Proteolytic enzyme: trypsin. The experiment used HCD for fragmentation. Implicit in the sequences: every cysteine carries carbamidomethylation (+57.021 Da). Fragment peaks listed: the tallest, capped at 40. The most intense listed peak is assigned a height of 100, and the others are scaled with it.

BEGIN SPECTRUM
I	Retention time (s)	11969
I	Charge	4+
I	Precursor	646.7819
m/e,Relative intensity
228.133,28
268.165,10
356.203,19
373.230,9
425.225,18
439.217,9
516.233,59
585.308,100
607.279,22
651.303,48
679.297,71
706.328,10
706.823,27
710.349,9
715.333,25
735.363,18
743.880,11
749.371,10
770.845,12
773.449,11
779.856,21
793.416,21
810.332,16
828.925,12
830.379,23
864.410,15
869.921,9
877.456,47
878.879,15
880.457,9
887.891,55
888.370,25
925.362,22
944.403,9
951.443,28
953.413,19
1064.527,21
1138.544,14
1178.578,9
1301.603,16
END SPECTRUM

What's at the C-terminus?
It is lysine (K).

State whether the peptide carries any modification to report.
The answer is no.

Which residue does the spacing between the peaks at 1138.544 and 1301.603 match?
With a residue mass of 163.063, tyrosine (Y) matches the gap of 163.059.

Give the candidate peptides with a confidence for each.
RAQCYMDTEQYEEAVRDYEK
Posterior probability: 0.99
Lower-ranked matches: none

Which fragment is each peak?
b3 (356.203), y3 (439.217), b4 (516.233), y10^2 (651.303), b5 (679.297), y11-H2O^2 (706.328), y11-NH3^2 (706.823), y5 (710.349), y11^2 (715.333), y12-H2O^2 (770.845), y12^2 (779.856), b6 (810.332), y13^2 (830.379), y14-H2O^2 (878.879), y7 (880.457), y14^2 (887.891), b7 (925.362), y15-H2O^2 (944.403), y15^2 (953.413), y9 (1138.544), y10 (1301.603)

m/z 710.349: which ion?
That peak, m/z 710.349, is y5: the last 5 residues (RDYEK), charge 1+.

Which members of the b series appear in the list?
b3, b4, b5, b6 and b7.

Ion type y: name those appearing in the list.
y3, y5, y7, y9, y10, y11, y12, y13, y14 and y15.